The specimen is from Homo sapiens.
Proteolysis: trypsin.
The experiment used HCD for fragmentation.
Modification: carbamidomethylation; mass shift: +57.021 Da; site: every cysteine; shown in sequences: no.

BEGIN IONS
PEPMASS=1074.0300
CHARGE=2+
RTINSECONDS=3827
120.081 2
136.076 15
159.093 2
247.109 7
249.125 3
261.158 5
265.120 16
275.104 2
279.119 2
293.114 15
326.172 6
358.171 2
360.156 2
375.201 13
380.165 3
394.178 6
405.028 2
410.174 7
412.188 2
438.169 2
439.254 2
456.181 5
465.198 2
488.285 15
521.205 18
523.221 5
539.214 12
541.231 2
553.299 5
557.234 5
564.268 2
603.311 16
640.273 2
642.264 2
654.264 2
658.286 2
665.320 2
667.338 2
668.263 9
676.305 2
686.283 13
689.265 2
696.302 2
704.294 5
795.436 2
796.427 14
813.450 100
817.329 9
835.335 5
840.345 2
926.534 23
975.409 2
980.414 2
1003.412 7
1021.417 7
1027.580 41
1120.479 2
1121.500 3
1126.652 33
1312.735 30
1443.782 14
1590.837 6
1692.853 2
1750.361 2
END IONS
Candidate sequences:
  EYYTFMWVTLPIDLNNK (99%)
Modified residues: none; Elemental formula: C102H147N21O28S; Monoisotopic mass: 2146.0445 Da; Share of listed intensity explained: 86%; Taxon: Homo sapiens; Observed mass: 2146.045 Da; Order not shown by the fragments: E1-Y2, P11-I12, N16-K17
Assigned peaks:
immonium F: 120.081
immonium Y: 136.076
immonium W: 159.093
int TF: 249.125
y2: 261.158
a2: 265.120
b2-H2O: 275.104
int FM: 279.119
b2: 293.114
int PID: 326.172
y3-NH3: 358.171
y3: 375.201
int TFM: 380.165
int YTF-H2O: 394.178
int YTF: 412.188
b3-H2O: 438.169
int LPID: 439.254
b3: 456.181
int FMW: 465.198
y4: 488.285
b4-H2O: 539.214
int PIDLN: 553.299
b4: 557.234
int FMWV: 564.268
y5: 603.311
a5: 676.305
b5-H2O: 686.283
b5: 704.294
y7-H2O: 795.436
y7-NH3: 796.427
y7: 813.450
b6-H2O: 817.329
b6: 835.335
y8: 926.534
b7-H2O: 1003.412
b7: 1021.417
y9: 1027.580
b8: 1120.479
y10: 1126.652
y11: 1312.735
y12: 1443.782
y13: 1590.837